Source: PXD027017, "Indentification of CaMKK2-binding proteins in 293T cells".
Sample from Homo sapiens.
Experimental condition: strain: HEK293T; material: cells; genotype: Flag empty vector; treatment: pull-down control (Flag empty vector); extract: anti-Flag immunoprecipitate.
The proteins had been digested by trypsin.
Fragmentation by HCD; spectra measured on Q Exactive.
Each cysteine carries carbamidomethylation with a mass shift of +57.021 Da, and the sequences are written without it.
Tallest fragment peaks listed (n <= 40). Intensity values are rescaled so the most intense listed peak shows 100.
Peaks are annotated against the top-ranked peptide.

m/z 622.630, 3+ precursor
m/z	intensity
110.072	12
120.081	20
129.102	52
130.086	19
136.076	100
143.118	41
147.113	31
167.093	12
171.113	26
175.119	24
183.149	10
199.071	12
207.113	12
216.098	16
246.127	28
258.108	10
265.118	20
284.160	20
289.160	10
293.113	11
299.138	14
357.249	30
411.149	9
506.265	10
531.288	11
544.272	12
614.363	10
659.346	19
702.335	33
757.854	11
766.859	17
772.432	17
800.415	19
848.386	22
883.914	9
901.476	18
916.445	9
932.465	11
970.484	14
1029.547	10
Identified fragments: {"147.113": "y1", "357.249": "y3", "800.415": "y8", "702.335": "y14++", "766.859": "y15++", "848.386": "y16++", "883.914": "y17++", "171.113": "b2", "129.102": "y1-H2O", "130.086": "y1-NH3", "757.854": "y15-H2O++", "143.118": "a2", "258.108": "int(EGA)", "265.118": "int(YE-CO)", "293.113": "int(YE)", "136.076": "imm. Y"}
Peptide call: VAYEGSDSEKGEGAEPLK
Confidence: probable, 90%
Formula: C79H124N20O32; Explained intensity: 57%; Bond coverage: 7 of 17; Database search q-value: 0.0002; Protein match: Endonuclease III-like protein 1 (NTHL1, P78549); Protein positions: 58-75; Organism: Homo sapiens; Neutral mass: 1864.868 Da